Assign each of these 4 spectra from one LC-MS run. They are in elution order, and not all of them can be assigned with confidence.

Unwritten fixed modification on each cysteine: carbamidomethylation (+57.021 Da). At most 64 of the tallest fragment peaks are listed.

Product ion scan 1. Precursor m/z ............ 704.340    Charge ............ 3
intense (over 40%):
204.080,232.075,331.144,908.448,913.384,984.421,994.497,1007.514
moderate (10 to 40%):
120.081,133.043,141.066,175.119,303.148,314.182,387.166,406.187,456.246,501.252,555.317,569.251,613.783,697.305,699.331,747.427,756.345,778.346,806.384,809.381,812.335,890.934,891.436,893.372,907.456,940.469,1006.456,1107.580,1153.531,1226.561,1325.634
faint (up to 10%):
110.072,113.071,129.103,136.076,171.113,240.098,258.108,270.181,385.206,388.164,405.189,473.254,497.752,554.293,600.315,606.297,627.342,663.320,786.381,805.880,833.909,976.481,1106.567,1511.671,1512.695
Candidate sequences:
#1 CAVGLVDAVKATDQ[+0.9840]YCARL - 90%
Matched intensity: 43%; Source protein: Conserved oligomeric Golgi complex subunit 1 (COG1, Q8WTW3); Location: 72-90; Taxon: Homo sapiens
Matched peaks: [(406.187, "y6^2"), (1226.561, "y10"), (613.783, "y10^2"), (1325.634, "y11"), (663.320, "y11^2"), (1511.671, "y13"), (756.345, "y13^2"), (805.880, "y14^2"), (890.934, "y16^2"), (940.469, "y17^2"), (232.075, "b2"), (331.144, "b3"), (388.164, "b4"), (501.252, "b5"), (600.315, "b6"), (786.381, "b8"), (133.043, "a1"), (204.080, "a2"), (303.148, "a3"), (385.206, "internal-GLVD"), (136.076, "Y immonium"), (806.384, "y14^2 13C"), (891.436, "y16^2 13C")]

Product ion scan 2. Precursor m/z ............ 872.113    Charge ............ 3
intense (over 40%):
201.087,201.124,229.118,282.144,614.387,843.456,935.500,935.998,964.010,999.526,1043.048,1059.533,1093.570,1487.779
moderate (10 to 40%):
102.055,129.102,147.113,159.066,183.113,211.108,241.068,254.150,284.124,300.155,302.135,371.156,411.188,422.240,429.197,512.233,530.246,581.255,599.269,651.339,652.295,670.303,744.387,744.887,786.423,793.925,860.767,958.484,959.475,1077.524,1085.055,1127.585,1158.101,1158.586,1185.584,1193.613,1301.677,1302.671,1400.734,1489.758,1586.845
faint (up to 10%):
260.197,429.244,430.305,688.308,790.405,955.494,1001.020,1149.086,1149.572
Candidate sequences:
#1 EVAETSAGPSVVSVKTDGGDPSGLLKN - 90%
Matched intensity: 72%; Source protein: 5-aminolevulinate synthase, non-specific, mitochondrial (ALAS1, P13196); Location: 143-169; Taxon: Homo sapiens
Matched peaks: [(843.456, "y8"), (422.240, "y8^2"), (1301.677, "y13"), (651.339, "y13^2"), (1400.734, "y14"), (1487.779, "y15"), (744.387, "y15^2"), (1586.845, "y16"), (793.925, "y16^2"), (935.500, "y19^2"), (964.010, "y20^2"), (999.526, "y21^2"), (1043.048, "y22^2"), (1093.570, "y23^2"), (1158.101, "y24^2"), (1193.613, "y25^2"), (229.118, "b2"), (300.155, "b3"), (429.197, "b4"), (530.246, "b5"), (688.308, "b7"), (955.494, "y20-NH3^2"), (1085.055, "y23-NH3^2"), (1149.086, "y24-H2O^2"), (1149.572, "y24-NH3^2"), (211.108, "b2-H2O"), (282.144, "b3-H2O"), (411.188, "b4-H2O"), (512.233, "b5-H2O"), (599.269, "b6-H2O"), (670.303, "b7-H2O"), (102.055, "a1"), (201.124, "a2"), (201.087, "internal-AE"), (284.124, "internal-AET-H2O"), (302.135, "internal-AET"), (744.887, "y15^2 13C"), (935.998, "y19^2 13C"), (1302.671, "y13 13C")]

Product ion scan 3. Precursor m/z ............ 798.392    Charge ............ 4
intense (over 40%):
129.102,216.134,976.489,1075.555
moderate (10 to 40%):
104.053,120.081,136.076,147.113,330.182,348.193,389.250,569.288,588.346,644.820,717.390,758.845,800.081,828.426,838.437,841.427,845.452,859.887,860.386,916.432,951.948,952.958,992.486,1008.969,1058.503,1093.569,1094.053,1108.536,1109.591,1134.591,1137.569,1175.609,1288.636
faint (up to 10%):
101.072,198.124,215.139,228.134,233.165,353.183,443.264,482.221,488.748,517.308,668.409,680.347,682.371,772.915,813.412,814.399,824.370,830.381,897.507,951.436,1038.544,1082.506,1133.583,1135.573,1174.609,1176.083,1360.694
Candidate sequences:
#1 SKPDKDLLMEEDDMALANVVMQEAQKKL with an M+1 precursor - 35%
#2 SKPDKDLLMEEDDMALANVVMQ[+0.9840]EAQKKL - 30%
#3 SKPDKDLLMEEDDMALANVVMQEAQ[+0.9840]KKL - 25%
Source protein: Condensin-2 complex subunit D3 (NCAPD3, P42695); Location: 1161-1188; Taxon: Homo sapiens
Matched peaks (top candidate): [(216.134, "b2"), (897.507, "b8"), (758.845, "b13^2"), (824.370, "b14^2"), (859.887, "b15^2"), (916.432, "b16^2"), (951.948, "b17^2"), (1008.969, "b18^2"), (1058.503, "b19^2"), (198.124, "b2-H2O"), (101.072, "Q immonium"), (104.053, "M immonium"), (860.386, "b15^2 13C")]

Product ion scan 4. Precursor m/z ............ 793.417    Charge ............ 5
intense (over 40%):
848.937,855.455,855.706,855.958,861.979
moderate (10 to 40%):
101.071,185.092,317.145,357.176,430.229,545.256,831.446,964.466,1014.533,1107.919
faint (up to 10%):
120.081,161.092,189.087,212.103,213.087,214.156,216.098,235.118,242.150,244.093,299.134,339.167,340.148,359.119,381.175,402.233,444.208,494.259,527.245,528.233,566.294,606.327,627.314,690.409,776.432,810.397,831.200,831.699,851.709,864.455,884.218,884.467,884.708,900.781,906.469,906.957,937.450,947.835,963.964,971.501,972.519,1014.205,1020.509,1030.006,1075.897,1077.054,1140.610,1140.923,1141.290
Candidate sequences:
#1 TSQLDPPALQAPRPLPQLLDDPHEVEKSGLLN[+0.9840]MTKI - 80%
#2 another sequence or form - 20%
Matched peaks: [(848.937, "y15^2"), (566.294, "y15^3"), (906.469, "y16^2"), (963.964, "y17^2"), (1020.509, "y18^2"), (1077.054, "y19^2"), (947.835, "y25^3"), (971.501, "y26^3"), (1014.205, "y27^3"), (1107.919, "y30^3"), (189.087, "b2"), (317.145, "b3"), (430.229, "b4"), (545.256, "b5"), (810.397, "b8"), (299.134, "b3-H2O"), (527.245, "b5-H2O"), (528.233, "b5-NH3"), (161.092, "a2"), (402.233, "a4"), (357.176, "internal-QLD"), (381.175, "internal-DPPA"), (444.208, "internal-SQLD"), (101.071, "Q immonium"), (964.466, "y17^2 13C"), (1014.533, "y27^3 13C")]

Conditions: Derived from Homo sapiens. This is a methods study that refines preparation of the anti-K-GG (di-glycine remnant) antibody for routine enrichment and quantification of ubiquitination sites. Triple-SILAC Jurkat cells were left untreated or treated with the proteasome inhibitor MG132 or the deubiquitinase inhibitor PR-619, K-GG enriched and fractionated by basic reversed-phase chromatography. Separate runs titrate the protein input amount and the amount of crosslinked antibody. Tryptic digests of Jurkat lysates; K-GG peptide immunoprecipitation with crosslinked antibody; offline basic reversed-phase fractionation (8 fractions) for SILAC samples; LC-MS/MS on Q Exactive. Sample details: strain: Jurkat; extract: K-GG peptide immunoprecipitation; method: SILAC triple labelling (light/medium/heavy), basic reversed-phase fractionation; fraction: basic reversed-phase fraction 3. These are HCD spectra.